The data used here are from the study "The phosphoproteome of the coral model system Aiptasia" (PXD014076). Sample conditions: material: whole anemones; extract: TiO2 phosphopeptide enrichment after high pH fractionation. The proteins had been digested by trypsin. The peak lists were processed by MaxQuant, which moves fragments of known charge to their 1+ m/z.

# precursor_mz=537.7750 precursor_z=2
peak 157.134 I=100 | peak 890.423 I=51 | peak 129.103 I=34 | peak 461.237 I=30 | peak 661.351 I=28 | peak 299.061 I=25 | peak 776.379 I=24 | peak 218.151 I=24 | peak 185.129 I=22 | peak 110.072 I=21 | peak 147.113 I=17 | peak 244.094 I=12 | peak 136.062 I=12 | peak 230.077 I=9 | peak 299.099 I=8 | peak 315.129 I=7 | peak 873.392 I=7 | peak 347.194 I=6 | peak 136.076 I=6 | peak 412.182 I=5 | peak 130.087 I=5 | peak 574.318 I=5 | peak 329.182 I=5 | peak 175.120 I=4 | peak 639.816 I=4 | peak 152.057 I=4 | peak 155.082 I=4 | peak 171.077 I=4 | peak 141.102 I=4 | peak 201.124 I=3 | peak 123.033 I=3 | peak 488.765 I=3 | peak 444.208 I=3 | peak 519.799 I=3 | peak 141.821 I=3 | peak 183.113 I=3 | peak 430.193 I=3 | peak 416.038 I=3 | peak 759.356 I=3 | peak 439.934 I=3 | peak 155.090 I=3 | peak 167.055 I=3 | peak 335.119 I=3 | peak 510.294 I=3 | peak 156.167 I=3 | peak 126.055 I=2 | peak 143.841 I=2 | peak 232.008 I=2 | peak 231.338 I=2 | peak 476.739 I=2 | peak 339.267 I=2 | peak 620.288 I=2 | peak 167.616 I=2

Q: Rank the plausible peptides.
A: ALNDSLNEAK (confidence 99%)

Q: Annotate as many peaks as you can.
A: {"y1-H2O+": 129.103, "y1-NH3+": 130.087, "y1+": 147.113, "a2+": 157.134, "b2+": 185.129, "y2-NH3+": 201.124, "y2+": 218.151, "internal ND": 230.077, "internal NE": 244.094, "internal NEA": 315.129, "y3-H2O+": 329.182, "y3+": 347.194, "internal LNDS": 430.193, "y4-NH3+": 444.208, "y4+": 461.237, "y5+": 574.318, "y6+": 661.351, "y7-NH3+": 759.356, "y7+": 776.379, "y8-NH3+": 873.392, "y8+": 890.423}

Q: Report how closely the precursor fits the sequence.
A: Computed m/z 537.7749, giving +0.1 ppm error.

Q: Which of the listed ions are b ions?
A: b2.